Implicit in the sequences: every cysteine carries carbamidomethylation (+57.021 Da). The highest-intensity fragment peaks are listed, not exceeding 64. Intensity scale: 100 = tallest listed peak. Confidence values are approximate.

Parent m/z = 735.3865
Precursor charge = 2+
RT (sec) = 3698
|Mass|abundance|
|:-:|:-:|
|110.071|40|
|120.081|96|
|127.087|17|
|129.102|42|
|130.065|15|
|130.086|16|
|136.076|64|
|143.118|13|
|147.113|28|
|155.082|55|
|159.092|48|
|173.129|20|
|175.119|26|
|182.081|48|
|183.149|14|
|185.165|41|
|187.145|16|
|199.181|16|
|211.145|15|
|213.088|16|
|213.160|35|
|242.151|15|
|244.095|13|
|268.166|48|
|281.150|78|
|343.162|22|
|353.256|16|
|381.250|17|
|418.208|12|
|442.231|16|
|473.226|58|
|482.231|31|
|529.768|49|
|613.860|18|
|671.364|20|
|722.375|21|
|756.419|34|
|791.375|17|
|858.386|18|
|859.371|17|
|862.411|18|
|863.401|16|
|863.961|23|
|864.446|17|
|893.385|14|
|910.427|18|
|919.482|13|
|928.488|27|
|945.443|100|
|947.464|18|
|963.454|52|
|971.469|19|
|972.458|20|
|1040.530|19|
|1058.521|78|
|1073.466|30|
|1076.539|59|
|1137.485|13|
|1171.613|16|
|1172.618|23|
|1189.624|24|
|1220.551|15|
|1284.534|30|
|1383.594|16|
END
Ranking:
- VGGGFGSTQATIIVY (secure, 99%)
Modified residues: none | Molecular formula: C67H104N16O21 | Calculated monoisotopic mass: 1468.7562 Da | Cleavages seen: 7 of 14 | Neutral mass: 1468.758 Da | Termini: one end was not made by the enzyme | Order not shown by the fragments: V1-F5, G6-Q9
Peak annotations: 120.08 = F immonium, 129.10 = a2, 136.08 = Y immonium, 182.08 = y1, 281.15 = y2, 418.21 = b5, 791.38 = b9, 862.41 = b10, 945.44 = b11-H2O, 963.45 = b11, 1058.52 = b12-H2O, 1076.54 = b12, 1171.61 = b13-H2O, 1172.62 = b13-H2O isotope, 1189.62 = b13

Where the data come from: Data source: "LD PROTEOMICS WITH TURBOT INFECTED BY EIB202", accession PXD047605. The biological material was derived from Scophthalmus maximus. Peptides were generated by digestion with trypsin. MS instrument: Q Exactive HF | fragmentation: HCD.